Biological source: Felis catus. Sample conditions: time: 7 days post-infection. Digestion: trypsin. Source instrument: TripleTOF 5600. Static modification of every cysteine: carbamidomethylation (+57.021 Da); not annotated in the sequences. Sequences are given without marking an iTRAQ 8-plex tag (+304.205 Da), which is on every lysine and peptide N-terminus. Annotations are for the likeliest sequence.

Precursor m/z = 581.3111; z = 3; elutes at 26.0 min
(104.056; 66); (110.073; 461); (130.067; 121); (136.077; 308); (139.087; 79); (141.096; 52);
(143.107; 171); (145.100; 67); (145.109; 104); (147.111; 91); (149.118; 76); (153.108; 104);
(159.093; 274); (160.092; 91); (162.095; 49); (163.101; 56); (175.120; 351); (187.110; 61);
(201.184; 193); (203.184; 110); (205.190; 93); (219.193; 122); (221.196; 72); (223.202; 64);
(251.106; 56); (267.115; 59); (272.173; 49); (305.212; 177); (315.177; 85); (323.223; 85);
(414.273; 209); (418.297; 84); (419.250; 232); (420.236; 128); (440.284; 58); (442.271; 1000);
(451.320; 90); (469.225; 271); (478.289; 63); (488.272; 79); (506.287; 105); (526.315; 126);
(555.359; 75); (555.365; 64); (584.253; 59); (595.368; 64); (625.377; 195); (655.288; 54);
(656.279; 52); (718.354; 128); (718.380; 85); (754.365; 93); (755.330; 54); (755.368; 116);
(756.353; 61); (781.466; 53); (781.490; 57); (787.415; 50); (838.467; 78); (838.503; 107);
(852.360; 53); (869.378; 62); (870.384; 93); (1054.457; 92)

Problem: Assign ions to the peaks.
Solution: y1 175.120, y4 526.315, y5 625.377, y7 781.466, y8 838.503, b1 419.250, b2 506.287, b4 718.380, b2-H2O 488.272, a2 478.289, imm(H) 110.073, imm(W) 159.093, intact tag 305.212

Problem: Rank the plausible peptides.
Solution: NSPDWGGVVTLHR
Confidence: almost certain

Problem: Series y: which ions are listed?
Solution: y1, y4, y5, y7 and y8.

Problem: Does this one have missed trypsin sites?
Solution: No missed cleavages.

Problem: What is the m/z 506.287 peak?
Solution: m/z 506.287 is assigned as b2, that is, the first 2 residues (NS), charge 1+.